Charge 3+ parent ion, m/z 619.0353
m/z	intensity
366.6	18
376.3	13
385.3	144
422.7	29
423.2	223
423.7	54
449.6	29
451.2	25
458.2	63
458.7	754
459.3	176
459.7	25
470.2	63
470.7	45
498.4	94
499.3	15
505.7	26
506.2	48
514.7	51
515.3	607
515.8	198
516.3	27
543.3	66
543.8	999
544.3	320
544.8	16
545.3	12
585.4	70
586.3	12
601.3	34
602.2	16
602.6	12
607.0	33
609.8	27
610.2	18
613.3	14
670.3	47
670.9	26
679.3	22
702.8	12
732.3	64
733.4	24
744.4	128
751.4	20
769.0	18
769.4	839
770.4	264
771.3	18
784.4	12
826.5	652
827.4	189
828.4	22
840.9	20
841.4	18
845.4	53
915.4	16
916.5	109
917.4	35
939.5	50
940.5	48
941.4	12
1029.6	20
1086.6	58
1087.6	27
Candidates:
  (+304.21)-ALDAGLALGPSSPLLR (99%)
Mods: a TMTpro tag on the N-terminus
Molecular formula: C77[13C]7H144N20[15N]2O24
Calculated monoisotopic mass: 1854.0899 Da
Protein match: BLOC-2 complex member HPS6 (HPS6, Q86YV9)
Residues: 652-667
Labelled peaks:
366.6	18	unassigned
376.3	13	unassigned
385.3	144	y7++
422.7	29	unassigned
423.2	223	b6++
423.7	54	unassigned
449.6	29	unassigned
451.2	25	unassigned
458.2	63	unassigned
458.7	754	b7++
459.3	176	unassigned
459.7	25	unassigned
470.2	63	y9++
470.7	45	unassigned
498.4	94	y4
499.3	15	y4 isotope
505.7	26	unassigned
506.2	48	unassigned
514.7	51	unassigned
515.3	607	b8++
515.8	198	unassigned
516.3	27	unassigned
543.3	66	unassigned
543.8	999	b9++
544.3	320	unassigned
544.8	16	unassigned
545.3	12	unassigned
585.4	70	y5
586.3	12	unassigned
601.3	34	unassigned
602.2	16	unassigned
602.6	12	unassigned
607.0	33	unassigned
609.8	27	unassigned
610.2	18	unassigned
613.3	14	unassigned
670.3	47	unassigned
670.9	26	unassigned
679.3	22	b12++
702.8	12	unassigned
732.3	64	b5
733.4	24	b5 isotope
744.4	128	unassigned
751.4	20	unassigned
769.0	18	unassigned
769.4	839	y7
770.4	264	y7 isotope
771.3	18	unassigned
784.4	12	unassigned
826.5	652	y8
827.4	189	y8 isotope
828.4	22	unassigned
840.9	20	unassigned
841.4	18	unassigned
845.4	53	b6
915.4	16	unassigned
916.5	109	b7
917.4	35	b7 isotope
939.5	50	y9
940.5	48	unassigned
941.4	12	unassigned
1029.6	20	b8
1086.6	58	b9
1087.6	27	b9 isotope

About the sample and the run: Species sampled: Homo sapiens. Sample conditions: strain: Ramos; material: cells; extract: streptavidin enrichment of probe-labelled proteins (protein-directed ABPP); method: TMT multiplex, MS3, Orbitrap; multiplexed conditions: DMSO or competitors FWG-1A, FWG-1B, FWG-2A, FWG-2B (50 µM, 3 h) followed by alkyne probes FWG-3A, FWG-3B, FWG-4A, FWG-4B (10 µM, 1 h); fraction: 09. Cleaved with trypsin. MS2 fragmentation method: CID. Fragment masses are of low resolution, good to about 0.5 m/z.